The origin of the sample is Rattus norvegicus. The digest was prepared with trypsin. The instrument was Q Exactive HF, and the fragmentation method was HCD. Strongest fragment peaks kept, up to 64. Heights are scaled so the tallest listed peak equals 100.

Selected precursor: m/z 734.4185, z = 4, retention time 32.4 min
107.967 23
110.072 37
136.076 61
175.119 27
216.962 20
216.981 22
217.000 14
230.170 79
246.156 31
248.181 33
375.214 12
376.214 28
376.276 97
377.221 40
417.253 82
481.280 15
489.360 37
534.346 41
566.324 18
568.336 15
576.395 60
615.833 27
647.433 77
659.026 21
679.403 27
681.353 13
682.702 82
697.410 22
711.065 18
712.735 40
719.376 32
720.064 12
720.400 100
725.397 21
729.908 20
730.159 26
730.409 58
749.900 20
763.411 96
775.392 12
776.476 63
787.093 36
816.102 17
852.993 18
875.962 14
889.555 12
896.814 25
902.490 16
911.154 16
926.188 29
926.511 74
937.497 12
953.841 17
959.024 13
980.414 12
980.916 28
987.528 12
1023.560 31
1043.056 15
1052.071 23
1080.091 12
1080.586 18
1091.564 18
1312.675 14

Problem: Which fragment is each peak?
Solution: 376.276 is y1 +K(tmt) | 489.360 is y2 +L | 576.395 is y3 +S | 647.433 is y4 +A | 776.476 is y5 +E | 889.555 is y6 +I | 852.993 is y12++ | 417.253 is b3++ +(tmt)-MK(tmt)D | 481.280 is b4++ +Q | 615.833 is b7++ +GPD | 659.026 is b12+++ | 1023.560 is b13++ +A | 682.702 is b13+++ | 1080.091 is b14++ +I | 720.400 is b14+++ | 763.411 is b15+++ +E | 787.093 is b16+++ +A | 816.102 is b17+++ +S | 1043.056 is y16-NH3++ | 729.908 is p-H2O++++ | 730.159 is p-NH3++++ | 230.170 is cleaved tag | 730.409 is p-NH3++++ 13C | 1080.586 is b14++ 13C

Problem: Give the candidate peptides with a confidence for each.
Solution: (tmt)-MK(tmt)DQGPDK(tmt)ENSGAIEASLK(tmt)
P(correct): 99%
Close rivals: none